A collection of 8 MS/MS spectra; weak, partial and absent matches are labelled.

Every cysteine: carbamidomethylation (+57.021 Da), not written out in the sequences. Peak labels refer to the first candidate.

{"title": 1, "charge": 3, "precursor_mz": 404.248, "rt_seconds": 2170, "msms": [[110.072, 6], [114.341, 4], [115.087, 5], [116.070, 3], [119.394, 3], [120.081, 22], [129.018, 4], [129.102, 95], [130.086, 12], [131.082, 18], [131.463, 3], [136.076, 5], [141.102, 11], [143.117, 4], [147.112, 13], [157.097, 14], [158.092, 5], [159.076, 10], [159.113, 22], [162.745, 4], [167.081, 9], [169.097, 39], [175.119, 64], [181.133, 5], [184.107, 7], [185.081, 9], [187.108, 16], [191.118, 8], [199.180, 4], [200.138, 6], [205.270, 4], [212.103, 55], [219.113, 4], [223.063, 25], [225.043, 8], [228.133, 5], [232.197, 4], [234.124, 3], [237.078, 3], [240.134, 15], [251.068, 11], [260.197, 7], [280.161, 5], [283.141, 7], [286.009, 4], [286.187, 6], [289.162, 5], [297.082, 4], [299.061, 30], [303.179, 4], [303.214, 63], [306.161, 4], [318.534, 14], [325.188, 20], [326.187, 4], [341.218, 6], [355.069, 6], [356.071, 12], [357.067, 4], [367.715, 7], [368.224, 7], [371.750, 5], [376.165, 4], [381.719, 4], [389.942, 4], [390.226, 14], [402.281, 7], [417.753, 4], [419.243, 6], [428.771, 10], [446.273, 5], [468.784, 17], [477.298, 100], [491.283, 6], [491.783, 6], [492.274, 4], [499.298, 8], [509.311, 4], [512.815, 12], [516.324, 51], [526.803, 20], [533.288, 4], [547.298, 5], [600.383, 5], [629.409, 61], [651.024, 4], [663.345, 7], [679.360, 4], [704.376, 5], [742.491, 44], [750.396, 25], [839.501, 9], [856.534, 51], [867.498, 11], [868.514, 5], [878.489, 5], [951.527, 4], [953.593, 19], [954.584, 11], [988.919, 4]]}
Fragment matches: 175.119 [y1 +R], 303.214 [y2 +K], 402.281 [y3 +V], 516.324 [y4 +N], 629.409 [y5 +L], 742.491 [y6 +L], 371.750 [y6++], 856.534 [y7 +N], 428.771 [y7++], 953.593 [y8 +P], 477.298 [y8++], 318.534 [y8+++], 512.815 [y9++ +A], 187.108 [b2 +VS], 158.092 [y1-NH3], 286.187 [y2-NH3], 499.298 [y4-NH3], 839.501 [y7-NH3], 468.784 [y8-NH3++], 169.097 [b2-H2O], 240.134 [b3-H2O], 159.113 [a2], 131.082 [internal SA-CO], 159.076 [internal SA], 184.107 [internal PN-CO], 200.138 [internal NL-CO], 212.103 [internal PN], 228.133 [internal NL], 283.141 [internal APN], 325.188 [internal PNL], 341.218 [internal NLL]
ID: VSAPNLLNVKR (prob. 0.99)

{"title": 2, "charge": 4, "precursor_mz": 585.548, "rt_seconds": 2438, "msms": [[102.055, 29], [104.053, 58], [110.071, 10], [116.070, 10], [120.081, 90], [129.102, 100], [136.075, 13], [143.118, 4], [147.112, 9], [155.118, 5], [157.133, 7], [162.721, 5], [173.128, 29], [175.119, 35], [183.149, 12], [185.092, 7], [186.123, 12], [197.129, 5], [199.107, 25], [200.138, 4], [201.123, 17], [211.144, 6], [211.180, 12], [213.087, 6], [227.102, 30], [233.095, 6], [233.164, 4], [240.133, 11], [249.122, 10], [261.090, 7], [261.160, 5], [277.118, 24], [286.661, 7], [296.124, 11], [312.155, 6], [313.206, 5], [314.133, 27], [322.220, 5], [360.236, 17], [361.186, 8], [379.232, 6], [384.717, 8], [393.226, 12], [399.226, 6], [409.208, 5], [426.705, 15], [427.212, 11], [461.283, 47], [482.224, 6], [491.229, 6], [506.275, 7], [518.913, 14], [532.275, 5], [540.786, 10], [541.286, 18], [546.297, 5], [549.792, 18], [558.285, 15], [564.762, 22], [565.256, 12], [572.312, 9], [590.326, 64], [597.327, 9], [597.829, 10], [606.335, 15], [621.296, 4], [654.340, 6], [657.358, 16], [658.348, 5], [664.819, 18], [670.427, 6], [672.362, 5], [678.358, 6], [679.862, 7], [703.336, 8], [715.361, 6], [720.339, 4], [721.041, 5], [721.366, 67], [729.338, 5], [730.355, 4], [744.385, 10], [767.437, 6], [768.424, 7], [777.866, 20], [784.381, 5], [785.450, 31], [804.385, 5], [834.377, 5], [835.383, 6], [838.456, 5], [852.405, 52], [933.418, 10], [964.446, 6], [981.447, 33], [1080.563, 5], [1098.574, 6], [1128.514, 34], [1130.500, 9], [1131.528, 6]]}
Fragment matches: 175.119 [y1 +R], 360.236 [y3 +GK], 461.283 [y4 +T], 590.326 [y5 +E], 721.366 [y6 +M], 361.186 [y6++], 852.405 [y7 +M], 426.705 [y7++], 981.447 [y8 +E], 491.229 [y8++], 1128.514 [y9 +F], 564.762 [y9++], 621.296 [y10++ +I], 664.819 [y11++ +S], 729.338 [y12++ +E], 777.866 [y13++ +P], 518.913 [y13+++], 835.383 [y14++ +D], 670.427 [b7], 785.450 [b8 +D], 393.226 [b8++], 506.275 [b10++ +PE], 1098.574 [b11 +S], 549.792 [b11++], 606.335 [b12++ +I], 679.862 [b13++ +F], 744.385 [b14++ +E], 572.312 [y5-H2O], 286.661 [y5-H2O++], 482.224 [y8-H2O++], 720.339 [y12-H2O++], 211.144 [b2-NH3], 767.437 [b8-H2O], 768.424 [b8-NH3], 384.717 [b8-NH3++], 1080.563 [b11-H2O], 540.786 [b11-H2O++], 541.286 [b11-NH3++], 597.327 [b12-H2O++], 597.829 [b12-NH3++], 173.128 [internal SL-CO], 185.092 [internal DP-CO], 186.123 [internal GK], 199.107 [internal PE-CO], 201.123 [internal SL], 213.087 [internal DP], 227.102 [internal PE], 233.095 [internal EM-CO], 233.164 [internal IF-CO], 249.122 [internal FE-CO], 261.090 [internal EM], 261.160 [internal IF], 277.118 [internal FE], 296.124 [internal PES-H2O], 314.133 [internal PES], 102.055 [imm E], 104.053 [imm M], 120.081 [imm F]
ID: KVGKGSLDPESIFEMMETGKR (prob. 0.99)

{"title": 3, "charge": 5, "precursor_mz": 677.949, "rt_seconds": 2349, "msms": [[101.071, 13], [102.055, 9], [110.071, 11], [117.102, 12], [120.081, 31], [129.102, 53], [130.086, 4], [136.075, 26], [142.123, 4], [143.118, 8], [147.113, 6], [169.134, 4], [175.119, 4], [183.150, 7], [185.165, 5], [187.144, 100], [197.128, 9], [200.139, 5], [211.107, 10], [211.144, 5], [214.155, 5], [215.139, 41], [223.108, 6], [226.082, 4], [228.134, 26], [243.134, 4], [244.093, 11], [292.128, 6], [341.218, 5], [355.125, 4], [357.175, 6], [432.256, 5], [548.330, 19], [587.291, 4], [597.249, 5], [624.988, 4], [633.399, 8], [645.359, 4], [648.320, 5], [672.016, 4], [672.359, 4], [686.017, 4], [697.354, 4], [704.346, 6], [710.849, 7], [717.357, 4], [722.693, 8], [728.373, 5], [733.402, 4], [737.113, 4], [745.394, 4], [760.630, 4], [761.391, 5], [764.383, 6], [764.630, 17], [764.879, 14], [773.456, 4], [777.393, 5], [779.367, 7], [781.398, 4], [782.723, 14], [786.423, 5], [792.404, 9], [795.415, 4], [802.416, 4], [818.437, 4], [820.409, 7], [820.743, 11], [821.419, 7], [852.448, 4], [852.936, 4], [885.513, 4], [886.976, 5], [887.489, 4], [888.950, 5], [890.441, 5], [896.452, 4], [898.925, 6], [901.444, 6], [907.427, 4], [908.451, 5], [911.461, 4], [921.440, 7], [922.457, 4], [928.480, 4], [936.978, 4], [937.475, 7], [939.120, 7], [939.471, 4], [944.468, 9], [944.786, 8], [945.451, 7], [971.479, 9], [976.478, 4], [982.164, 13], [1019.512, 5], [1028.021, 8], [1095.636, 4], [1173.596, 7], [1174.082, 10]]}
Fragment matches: 792.404 [y6], 921.440 [y7 +E], 710.849 [y12++], 779.367 [y13++ +H], 907.427 [y15++ +QQ], 971.479 [y16++ +K], 1028.021 [y17++ +I], 728.373 [y18+++ +Q], 1173.596 [y19++ +Y], 782.723 [y19+++], 820.409 [y20+++ +I], 901.444 [y22+++ +NE], 944.468 [y23+++ +E], 982.164 [y24+++ +L], 215.139 [b2 +TI], 898.925 [y15-NH3++], 1019.512 [y17-NH3++], 197.128 [b2-H2O], 781.398 [b7-NH3], 187.144 [a2], 341.218 [internal IVQ], 357.175 [internal LEN], 101.071 [imm Q], 102.055 [imm E], 110.071 [imm H], 120.081 [imm F], 136.075 [imm Y], 820.743 [y20+++ isotope]
ID: TIVQLENEIYQIKQQHGEANKENIRQDF (prob. 0.99)

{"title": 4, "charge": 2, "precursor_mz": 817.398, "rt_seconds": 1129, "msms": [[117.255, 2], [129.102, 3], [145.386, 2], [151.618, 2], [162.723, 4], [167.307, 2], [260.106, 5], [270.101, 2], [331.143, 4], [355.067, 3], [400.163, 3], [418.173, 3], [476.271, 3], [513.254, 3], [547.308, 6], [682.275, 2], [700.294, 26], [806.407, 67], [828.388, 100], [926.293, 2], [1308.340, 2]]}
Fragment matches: none
ID: unassigned

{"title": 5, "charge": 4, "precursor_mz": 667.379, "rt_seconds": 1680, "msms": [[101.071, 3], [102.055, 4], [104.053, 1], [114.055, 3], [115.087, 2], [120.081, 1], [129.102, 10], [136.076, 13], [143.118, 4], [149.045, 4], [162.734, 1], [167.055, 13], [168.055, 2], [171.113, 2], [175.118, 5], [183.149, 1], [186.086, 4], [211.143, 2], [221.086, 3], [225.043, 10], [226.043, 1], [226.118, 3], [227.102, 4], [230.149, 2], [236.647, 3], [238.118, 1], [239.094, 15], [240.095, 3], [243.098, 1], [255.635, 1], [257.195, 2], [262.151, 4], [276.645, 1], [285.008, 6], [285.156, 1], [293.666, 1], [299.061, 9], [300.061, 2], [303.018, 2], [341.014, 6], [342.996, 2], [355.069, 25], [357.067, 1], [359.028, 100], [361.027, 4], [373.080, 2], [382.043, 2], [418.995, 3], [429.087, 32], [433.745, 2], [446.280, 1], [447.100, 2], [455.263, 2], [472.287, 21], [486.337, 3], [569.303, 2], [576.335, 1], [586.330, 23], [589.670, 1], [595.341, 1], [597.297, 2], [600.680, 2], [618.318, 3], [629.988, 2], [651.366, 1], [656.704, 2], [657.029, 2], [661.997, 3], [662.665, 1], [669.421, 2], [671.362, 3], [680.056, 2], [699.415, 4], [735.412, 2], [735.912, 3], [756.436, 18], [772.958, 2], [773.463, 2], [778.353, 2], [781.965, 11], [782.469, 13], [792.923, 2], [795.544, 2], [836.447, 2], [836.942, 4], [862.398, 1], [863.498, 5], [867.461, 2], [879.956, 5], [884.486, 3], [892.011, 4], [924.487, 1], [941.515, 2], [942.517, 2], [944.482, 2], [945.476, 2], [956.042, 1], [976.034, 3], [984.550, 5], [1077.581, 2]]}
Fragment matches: 175.118 [y1 +R], 262.151 [y2 +S], 472.287 [y4 +PI], 236.647 [y4++], 586.330 [y5 +N], 293.666 [y5++], 699.415 [y6 +I], 756.436 [y7 +G], 884.486 [y8 +Q], 941.515 [y9 +G], 257.195 [b2 +KK], 129.102 [b2++], 486.337 [b4 +TK], 795.544 [b7 +PIV], 446.280 [b12+++], 781.965 [b14++ +PE], 863.498 [b15++ +Y], 892.011 [b16++ +G], 956.042 [b17++ +Q], 984.550 [b18++ +G], 656.704 [b18+++], 455.263 [y4-NH3], 569.303 [y5-NH3], 285.156 [y5-NH3++], 867.461 [y8-NH3], 433.745 [y8-H2O++], 924.487 [y9-NH3], 171.113 [b3-NH3++], 772.958 [b14-H2O++], 976.034 [b18-NH3++], 101.071 [imm Q], 102.055 [imm E], 136.076 [imm Y], 773.463 [b14-H2O++ isotope], 782.469 [b14++ isotope], 942.517 [y9 isotope]
ID: KKTKPIVKPQTSPEYGQGINPISR (prob. 0.99)

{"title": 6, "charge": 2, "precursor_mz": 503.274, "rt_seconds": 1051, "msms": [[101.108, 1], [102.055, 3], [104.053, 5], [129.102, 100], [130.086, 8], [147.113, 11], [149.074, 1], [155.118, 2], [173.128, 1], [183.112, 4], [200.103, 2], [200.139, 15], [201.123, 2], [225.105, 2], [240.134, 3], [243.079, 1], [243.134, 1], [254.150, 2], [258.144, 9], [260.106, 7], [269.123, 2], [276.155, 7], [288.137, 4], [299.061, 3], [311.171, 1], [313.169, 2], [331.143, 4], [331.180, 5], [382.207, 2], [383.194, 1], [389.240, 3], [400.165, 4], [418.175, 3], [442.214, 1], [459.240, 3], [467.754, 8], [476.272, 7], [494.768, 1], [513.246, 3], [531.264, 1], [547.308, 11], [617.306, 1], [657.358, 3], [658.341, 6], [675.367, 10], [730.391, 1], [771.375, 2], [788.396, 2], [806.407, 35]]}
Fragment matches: 147.113 [y1 +K], 276.155 [y2 +E], 389.240 [y3 +I], 476.272 [y4 +S], 547.308 [y5 +A], 675.367 [y6 +Q], 806.407 [y7 +M], 467.754 [y8++ +K], 200.139 [b2 +AK], 331.180 [b3 +M], 459.240 [b4 +Q], 617.306 [b6 +AS], 730.391 [b7 +I], 129.102 [y1-H2O], 130.086 [y1-NH3], 258.144 [y2-H2O], 657.358 [y6-H2O], 658.341 [y6-NH3], 788.396 [y7-H2O], 183.112 [b2-NH3], 313.169 [b3-H2O], 442.214 [b4-NH3], 513.246 [b5-NH3], 173.128 [internal SI-CO], 200.103 [internal QA], 201.123 [internal SI], 243.134 [internal IE], 260.106 [internal MQ], 331.143 [internal MQA], 418.175 [internal MQAS], 101.108 [imm K], 102.055 [imm E], 104.053 [imm M]
ID: AKMQASIEK (prob. 0.99)

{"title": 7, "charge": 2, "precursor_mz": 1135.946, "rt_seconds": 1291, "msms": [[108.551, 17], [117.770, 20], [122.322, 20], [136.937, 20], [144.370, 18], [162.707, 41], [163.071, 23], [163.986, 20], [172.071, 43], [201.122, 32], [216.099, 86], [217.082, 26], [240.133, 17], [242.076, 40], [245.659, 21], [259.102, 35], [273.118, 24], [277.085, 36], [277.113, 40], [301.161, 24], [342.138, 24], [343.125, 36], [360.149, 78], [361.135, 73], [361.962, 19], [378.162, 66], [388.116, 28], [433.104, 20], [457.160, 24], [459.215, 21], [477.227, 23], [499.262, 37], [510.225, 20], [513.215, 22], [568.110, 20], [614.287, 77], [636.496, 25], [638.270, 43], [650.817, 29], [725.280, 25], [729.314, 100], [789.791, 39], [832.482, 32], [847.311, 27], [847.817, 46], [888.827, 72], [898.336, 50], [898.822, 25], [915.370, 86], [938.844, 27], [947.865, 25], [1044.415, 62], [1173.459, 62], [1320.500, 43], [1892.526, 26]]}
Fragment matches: 163.071 [y2 +GS], 277.113 [y3 +N], 378.162 [y4 +T], 477.227 [y5 +V], 301.161 [b3 +RSG], 499.262 [b5 +PT], 614.287 [b6 +D], 729.314 [b7 +D], 915.370 [b9 +GE], 1044.415 [b10 +E], 1173.459 [b11 +E], 1320.500 [b12 +M[Oxidation]], 725.280 [b13++ +E], 789.791 [b14++ +E], 847.311 [b15++ +D], 259.102 [y3-H2O], 360.149 [y4-H2O], 361.135 [y4-NH3], 459.215 [y5-H2O], 898.336 [b9-NH3], 888.827 [b16-H2O++], 938.844 [b17-NH3++], 172.071 [internal NG], 201.122 [internal TV], 216.099 [internal TN], 217.082 [internal TD], 273.118 [internal TNG], 277.085 [internal EM[Oxidation]], 847.817 [b15++ isotope]
ID: RSGPTDDGEEEM[Oxidation]EEDTVTNGS (prob. 0.99)

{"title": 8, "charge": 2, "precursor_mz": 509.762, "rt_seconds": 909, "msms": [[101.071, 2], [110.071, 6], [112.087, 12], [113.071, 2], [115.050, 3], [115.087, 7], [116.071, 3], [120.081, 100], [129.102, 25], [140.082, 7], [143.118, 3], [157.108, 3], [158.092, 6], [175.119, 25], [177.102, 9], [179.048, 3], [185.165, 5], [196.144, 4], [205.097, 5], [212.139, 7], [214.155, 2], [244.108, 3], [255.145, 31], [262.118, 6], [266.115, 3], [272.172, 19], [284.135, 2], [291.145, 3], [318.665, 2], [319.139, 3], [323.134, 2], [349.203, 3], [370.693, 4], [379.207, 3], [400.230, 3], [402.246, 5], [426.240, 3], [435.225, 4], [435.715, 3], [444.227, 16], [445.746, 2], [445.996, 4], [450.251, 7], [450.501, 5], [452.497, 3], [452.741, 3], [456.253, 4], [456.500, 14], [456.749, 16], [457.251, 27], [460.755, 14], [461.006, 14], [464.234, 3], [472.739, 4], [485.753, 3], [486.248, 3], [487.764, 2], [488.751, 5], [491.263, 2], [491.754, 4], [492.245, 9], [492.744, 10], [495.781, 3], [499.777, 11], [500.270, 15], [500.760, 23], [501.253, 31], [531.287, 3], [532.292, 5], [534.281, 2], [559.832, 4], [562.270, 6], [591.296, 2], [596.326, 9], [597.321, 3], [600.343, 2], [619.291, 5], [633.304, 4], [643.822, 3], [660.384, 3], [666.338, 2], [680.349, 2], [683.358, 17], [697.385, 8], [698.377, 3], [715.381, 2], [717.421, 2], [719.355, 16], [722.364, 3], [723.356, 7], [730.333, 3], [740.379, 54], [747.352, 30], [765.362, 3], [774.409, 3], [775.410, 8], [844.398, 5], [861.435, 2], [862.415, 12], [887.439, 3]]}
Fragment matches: 175.119 [y1 +R], 272.172 [y2 +P], 400.230 [y3 +Q], 457.251 [y4 +G], 379.207 [y7++ +GSR], 452.741 [y8++ +F], 115.050 [b2 +GG], 262.118 [b3 +F], 319.139 [b4 +G], 562.270 [b6 +SR], 619.291 [b7 +G], 747.352 [b8 +Q], 844.398 [b9 +P], 157.108 [y1-H2O], 158.092 [y1-NH3], 255.145 [y2-NH3], 596.326 [y5-NH3], 683.358 [y6-NH3], 740.379 [y7-NH3], 370.693 [y7-NH3++], 444.227 [y8-NH3++], 472.739 [y9-NH3++], 244.108 [b3-H2O], 730.333 [b8-NH3], 291.145 [a4], 534.281 [a6], 591.296 [a7], 719.355 [a8], 500.760 [parent-H2O++], 501.253 [parent-NH3++], 177.102 [internal GF-CO], 205.097 [internal GF], 101.071 [imm Q], 112.087 [imm R-NH3], 120.081 [imm F]
ID: GGFGSRGQPR (prob. 0.99)

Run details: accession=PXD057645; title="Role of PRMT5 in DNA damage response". Sample origin: Homo sapiens. The study examines PRMT5, a symmetric arginine dimethyltransferase, and its interacting nuclear and mitochondrial proteins in human cells, and evaluates arginine methylation of these partners. For digestion, trypsin was used. Spectra were recorded on Orbitrap Exploris 240 using HCD fragmentation.